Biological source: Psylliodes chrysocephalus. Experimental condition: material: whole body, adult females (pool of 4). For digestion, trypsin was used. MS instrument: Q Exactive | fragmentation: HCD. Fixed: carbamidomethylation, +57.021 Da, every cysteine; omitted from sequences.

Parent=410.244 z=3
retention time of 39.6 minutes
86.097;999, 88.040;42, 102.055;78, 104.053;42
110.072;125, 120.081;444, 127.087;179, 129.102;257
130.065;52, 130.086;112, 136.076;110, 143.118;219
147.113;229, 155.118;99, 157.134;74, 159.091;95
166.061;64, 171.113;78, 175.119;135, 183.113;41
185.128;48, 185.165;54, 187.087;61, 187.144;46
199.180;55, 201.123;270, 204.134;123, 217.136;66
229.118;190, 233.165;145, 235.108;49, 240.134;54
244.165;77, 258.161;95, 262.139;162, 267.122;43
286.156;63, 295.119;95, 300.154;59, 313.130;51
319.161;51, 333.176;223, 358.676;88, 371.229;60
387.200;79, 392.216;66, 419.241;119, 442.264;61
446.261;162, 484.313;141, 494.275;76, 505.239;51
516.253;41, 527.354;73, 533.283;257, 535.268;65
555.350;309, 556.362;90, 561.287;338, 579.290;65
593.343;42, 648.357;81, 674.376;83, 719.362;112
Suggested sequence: KLEIAIDLADK
Match confidence: 99%
Modifications: none | Molecular formula: C55H97N13O18 | Calculated monoisotopic mass: 1227.7075 Da | Intensity explained: 42% | Backbone bonds with an ion: 9 of 10 | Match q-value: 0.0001 | Protein match: KASH domain-containing protein (PSYICH_LOCUS12718, A0A9P0D983) | Organism: Psylliodes chrysocephalus
Fragment annotation: 147.113 -> y1, 262.139 -> y2, 333.176 -> y3, 446.261 -> y4, 561.287 -> y5, 674.376 -> y6, 494.275 -> y9(2+), 371.229 -> b3, 484.313 -> b4, 555.350 -> b5, 129.102 -> y1-18, 130.086 -> y1-17, 527.354 -> a5, 300.154 -> internal-AID, 86.097 -> immonium L/I, 88.040 -> immonium D, 102.055 -> immonium E